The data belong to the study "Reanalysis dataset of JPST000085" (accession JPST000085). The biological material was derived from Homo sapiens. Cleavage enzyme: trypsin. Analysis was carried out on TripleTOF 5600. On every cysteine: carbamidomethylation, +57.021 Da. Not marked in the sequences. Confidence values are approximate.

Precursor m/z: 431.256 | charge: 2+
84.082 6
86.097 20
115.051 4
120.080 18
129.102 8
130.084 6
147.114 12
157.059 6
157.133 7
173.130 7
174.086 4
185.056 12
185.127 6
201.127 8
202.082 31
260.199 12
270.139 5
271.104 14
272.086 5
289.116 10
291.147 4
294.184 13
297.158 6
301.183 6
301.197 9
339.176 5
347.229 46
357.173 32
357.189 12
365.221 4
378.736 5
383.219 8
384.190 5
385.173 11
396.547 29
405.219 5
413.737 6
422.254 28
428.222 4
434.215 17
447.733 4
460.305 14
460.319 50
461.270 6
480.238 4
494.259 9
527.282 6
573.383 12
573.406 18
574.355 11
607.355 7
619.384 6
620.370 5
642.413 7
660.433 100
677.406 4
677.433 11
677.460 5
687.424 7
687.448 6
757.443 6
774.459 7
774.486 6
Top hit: SNSLISIK
How sure: 99%
Other possibilities: -
PTMs: none | Molecular formula: C37H68N10O13 | Calculated mass: 860.4967 Da | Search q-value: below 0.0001 | Protein: U5 small nuclear ribonucleoprotein 200 kDa helicase (SNRNP200, O75643) | Protein positions: 2073-2080 | Protein's organism: Homo sapiens
Assigned peaks:
660.433,y6
460.319,y4
347.229,y3
202.082,b2
422.254,precursor-18^2
86.097,imm. L/I
573.406,y5
271.104,b3-18
260.199,y2
147.114,y1
185.056,b2-17
385.173,b4-17
289.116,b3
201.127,SL internal
129.102,y1-18
774.459,y7
173.130,SL-28 internal
642.413,y6-18
84.082,imm. K-17
130.084,y1-17
757.443,y7-17
378.736,y7-18^2
384.190,b4-18
272.086,b3-17
174.086,a2